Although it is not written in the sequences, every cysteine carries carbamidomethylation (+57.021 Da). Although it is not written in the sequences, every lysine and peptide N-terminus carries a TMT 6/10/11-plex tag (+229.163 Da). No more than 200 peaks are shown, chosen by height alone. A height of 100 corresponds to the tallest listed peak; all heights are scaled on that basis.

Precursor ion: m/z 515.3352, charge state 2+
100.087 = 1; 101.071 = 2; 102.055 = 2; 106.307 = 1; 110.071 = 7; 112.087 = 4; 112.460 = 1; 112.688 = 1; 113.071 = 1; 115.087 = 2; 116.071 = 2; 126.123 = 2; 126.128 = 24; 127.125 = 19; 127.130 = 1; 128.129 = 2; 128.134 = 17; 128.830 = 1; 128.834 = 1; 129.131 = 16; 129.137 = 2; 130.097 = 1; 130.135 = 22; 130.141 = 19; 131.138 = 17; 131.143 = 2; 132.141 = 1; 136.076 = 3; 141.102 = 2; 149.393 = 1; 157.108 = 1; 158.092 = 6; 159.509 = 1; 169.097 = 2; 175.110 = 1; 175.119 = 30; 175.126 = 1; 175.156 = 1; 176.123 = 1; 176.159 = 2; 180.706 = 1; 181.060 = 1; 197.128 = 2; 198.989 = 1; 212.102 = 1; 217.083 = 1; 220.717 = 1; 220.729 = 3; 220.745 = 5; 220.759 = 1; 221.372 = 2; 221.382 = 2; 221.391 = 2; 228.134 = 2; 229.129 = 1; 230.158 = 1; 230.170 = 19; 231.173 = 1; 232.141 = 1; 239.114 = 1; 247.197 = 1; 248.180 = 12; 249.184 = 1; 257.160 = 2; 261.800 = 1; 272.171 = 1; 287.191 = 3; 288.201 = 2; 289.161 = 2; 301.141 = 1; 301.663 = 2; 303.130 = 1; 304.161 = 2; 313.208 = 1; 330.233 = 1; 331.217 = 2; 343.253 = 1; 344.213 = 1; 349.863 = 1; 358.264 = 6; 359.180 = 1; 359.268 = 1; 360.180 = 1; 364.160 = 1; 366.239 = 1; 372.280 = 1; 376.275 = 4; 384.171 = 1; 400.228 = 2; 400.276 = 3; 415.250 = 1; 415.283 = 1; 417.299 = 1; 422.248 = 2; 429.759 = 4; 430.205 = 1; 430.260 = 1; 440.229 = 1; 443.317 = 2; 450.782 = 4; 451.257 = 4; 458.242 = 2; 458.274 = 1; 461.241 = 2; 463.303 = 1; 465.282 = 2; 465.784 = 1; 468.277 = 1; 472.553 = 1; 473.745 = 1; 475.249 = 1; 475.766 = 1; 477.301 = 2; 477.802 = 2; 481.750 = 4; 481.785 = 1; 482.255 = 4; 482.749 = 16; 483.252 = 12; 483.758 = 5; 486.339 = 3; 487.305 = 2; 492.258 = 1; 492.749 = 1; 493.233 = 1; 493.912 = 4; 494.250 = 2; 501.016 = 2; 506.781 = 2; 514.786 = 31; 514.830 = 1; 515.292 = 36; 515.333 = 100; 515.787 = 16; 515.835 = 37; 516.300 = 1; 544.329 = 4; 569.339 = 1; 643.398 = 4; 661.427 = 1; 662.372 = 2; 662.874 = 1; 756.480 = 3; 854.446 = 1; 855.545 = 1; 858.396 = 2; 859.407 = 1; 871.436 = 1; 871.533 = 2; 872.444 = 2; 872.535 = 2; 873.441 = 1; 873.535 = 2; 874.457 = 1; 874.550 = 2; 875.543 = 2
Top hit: unassigned
Measured neutral mass: 1028.656 Da

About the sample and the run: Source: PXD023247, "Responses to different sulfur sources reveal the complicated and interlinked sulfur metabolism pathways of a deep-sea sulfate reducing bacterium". Species sampled: Oceanidesulfovibrio marinus. Recorded for this sample: run type: fraction series; strain: CS1; material: cells. Digestion of the proteins employed trypsin. Peptides were fragmented with HCD and the spectra were recorded on Q Exactive Plus.